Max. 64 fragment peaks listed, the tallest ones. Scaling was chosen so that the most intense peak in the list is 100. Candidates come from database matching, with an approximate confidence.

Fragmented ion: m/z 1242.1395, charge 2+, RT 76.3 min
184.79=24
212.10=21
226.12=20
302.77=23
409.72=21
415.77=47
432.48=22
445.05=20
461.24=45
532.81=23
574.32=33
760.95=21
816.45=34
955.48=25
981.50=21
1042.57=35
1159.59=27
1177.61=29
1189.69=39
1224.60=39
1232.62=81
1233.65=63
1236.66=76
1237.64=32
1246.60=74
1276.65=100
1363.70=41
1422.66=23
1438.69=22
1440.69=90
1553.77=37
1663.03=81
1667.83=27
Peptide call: K(cm)LESELQTLHSDLDELLNEAK
Assignment confidence: unlikely
Neutral mass: 2482.264 Da
Peak labels:
y11+: 1246.60
y4+: 461.24
y7+: 816.45
y5+: 574.32
b10+: 1237.64
y10+: 1159.59
b14+: 1667.83
b16++: 955.48
b12-NH3+: 1422.66

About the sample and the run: Taxon: Drosophila melanogaster. Recorded for this sample: material: flight muscle. Proteins were subjected to digestion with trypsin. Note that the data were acquired on Q Exactive HF with HCD fragmentation.